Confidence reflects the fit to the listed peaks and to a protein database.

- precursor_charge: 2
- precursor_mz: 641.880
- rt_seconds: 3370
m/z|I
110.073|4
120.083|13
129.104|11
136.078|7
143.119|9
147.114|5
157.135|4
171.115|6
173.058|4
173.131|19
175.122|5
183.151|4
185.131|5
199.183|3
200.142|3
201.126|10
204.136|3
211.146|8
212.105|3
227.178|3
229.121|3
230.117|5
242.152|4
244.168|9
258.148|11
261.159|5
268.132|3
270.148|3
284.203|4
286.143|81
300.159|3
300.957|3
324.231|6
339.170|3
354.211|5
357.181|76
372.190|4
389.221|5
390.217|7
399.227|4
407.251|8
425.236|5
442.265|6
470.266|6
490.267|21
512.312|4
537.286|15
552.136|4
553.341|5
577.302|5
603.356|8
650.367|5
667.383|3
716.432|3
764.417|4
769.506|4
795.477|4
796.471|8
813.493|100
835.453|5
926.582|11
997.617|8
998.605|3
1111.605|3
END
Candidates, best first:
#1 DGLAIPLITQNK [99%]
Formula: C57H99N15O18; Matched intensity: 73%; Bond coverage: 10 of 11
Matched peaks: y7 at 813.49 | b3 at 286.14 | b4 at 357.18 | y4 at 490.27 | y1-H2O at 129.10 | a3 at 258.15 | y8 at 926.58 | internal GL-CO at 143.12 | internal IP at 211.15 | y9 at 997.62 | y7²⁺ at 407.25 | y5 at 603.36 | y7-NH3 at 796.47 | internal GL at 171.12 | internal IPL at 324.23 | b5 at 470.27 | y1 at 147.11 | y3 at 389.22 | internal PLITQ at 553.34 | internal LA at 185.13 | y2 at 261.16 | internal TQ at 230.12 | internal LA-CO at 157.14 | y3-NH3 at 372.19 | b2 at 173.06 | internal GLA at 242.15 | y7-H2O at 795.48 | internal IP-CO at 183.15 | b4-H2O at 339.17 | y6 at 716.43 | internal TQ-H2O at 212.11 | internal LI-CO at 199.18 | internal LI at 227.18 | internal PLITQN at 667.38 | b3-H2O at 268.13

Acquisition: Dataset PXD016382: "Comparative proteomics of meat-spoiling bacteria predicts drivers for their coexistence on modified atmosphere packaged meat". Protein digestion was performed with trypsin. Tandem mass spectra were obtained on Q Exactive HF-X by means of HCD fragmentation.